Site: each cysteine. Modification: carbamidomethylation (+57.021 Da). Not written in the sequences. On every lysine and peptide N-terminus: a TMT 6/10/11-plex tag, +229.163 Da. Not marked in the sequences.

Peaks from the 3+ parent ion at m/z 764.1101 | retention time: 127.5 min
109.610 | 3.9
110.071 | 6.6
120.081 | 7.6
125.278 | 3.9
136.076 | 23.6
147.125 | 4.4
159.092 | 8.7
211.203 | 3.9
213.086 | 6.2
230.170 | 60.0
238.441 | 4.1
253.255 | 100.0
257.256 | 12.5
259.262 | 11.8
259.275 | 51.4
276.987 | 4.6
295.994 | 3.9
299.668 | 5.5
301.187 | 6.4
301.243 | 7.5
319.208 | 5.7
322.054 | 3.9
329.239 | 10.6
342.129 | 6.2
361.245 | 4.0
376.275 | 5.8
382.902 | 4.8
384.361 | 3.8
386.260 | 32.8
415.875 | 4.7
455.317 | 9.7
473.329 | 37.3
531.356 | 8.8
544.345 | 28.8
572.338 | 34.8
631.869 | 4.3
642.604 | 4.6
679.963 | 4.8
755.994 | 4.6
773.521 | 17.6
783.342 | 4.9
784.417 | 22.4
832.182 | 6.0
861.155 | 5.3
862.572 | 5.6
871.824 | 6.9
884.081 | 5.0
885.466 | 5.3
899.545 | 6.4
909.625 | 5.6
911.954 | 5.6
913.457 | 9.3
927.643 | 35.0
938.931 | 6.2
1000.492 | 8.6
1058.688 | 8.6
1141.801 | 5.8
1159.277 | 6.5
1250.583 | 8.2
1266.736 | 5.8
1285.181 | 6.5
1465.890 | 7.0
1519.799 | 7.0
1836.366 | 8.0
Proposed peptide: VGWPDESYSLPKPK
Probability: 0.99
Calculated monoisotopic mass: 2289.2978 Da
Precursor error: +4.7 ppm
Protein's organism: Mytilus galloprovincialis
Neutral mass: 2289.308 Da
Termini: one end was not made by the enzyme
Fragment ions:
109.610 | 3.9 = unassigned
110.071 | 6.6 = unassigned
120.081 | 7.6 = unassigned
125.278 | 3.9 = unassigned
136.076 | 23.6 = imm. Y
147.125 | 4.4 = unassigned
159.092 | 8.7 = imm. W
211.203 | 3.9 = unassigned
213.086 | 6.2 = unassigned
230.170 | 60.0 = whole tag
238.441 | 4.1 = unassigned
253.255 | 100.0 = unassigned
257.256 | 12.5 = unassigned
259.262 | 11.8 = unassigned
259.275 | 51.4 = unassigned
276.987 | 4.6 = unassigned
295.994 | 3.9 = unassigned
299.668 | 5.5 = unassigned
301.187 | 6.4 = unassigned
301.243 | 7.5 = a1+
319.208 | 5.7 = unassigned
322.054 | 3.9 = unassigned
329.239 | 10.6 = b1+
342.129 | 6.2 = internal PDE
361.245 | 4.0 = unassigned
376.275 | 5.8 = y1+
382.902 | 4.8 = unassigned
384.361 | 3.8 = unassigned
386.260 | 32.8 = b2+
415.875 | 4.7 = unassigned
455.317 | 9.7 = y2-H2O+
473.329 | 37.3 = y2+
531.356 | 8.8 = unassigned
544.345 | 28.8 = a3+
572.338 | 34.8 = b3+
631.869 | 4.3 = unassigned
642.604 | 4.6 = unassigned
679.963 | 4.8 = unassigned
755.994 | 4.6 = unassigned
773.521 | 17.6 = unassigned
783.342 | 4.9 = unassigned
784.417 | 22.4 = b5+
832.182 | 6.0 = unassigned
861.155 | 5.3 = unassigned
862.572 | 5.6 = unassigned
871.824 | 6.9 = unassigned
884.081 | 5.0 = unassigned
885.466 | 5.3 = a6+
899.545 | 6.4 = unassigned
909.625 | 5.6 = y4-H2O+
911.954 | 5.6 = unassigned
913.457 | 9.3 = b6+
927.643 | 35.0 = y4+
938.931 | 6.2 = unassigned
1000.492 | 8.6 = b7+
1058.688 | 8.6 = unassigned
1141.801 | 5.8 = unassigned
1159.277 | 6.5 = unassigned
1250.583 | 8.2 = b9+
1266.736 | 5.8 = unassigned
1285.181 | 6.5 = unassigned
1465.890 | 7.0 = unassigned
1519.799 | 7.0 = unassigned
1836.366 | 8.0 = unassigned

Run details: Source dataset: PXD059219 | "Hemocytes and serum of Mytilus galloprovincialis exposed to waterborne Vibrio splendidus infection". Organism of origin: Mytilus galloprovincialis. Sample details: run type: fraction series; material: hemocytes; tmt mix: 5 control and 5 Vibrio splendidus infected pools; fraction: high pH fraction 7. Digestion protease: trypsin. The instrument used was LTQ Orbitrap Elite.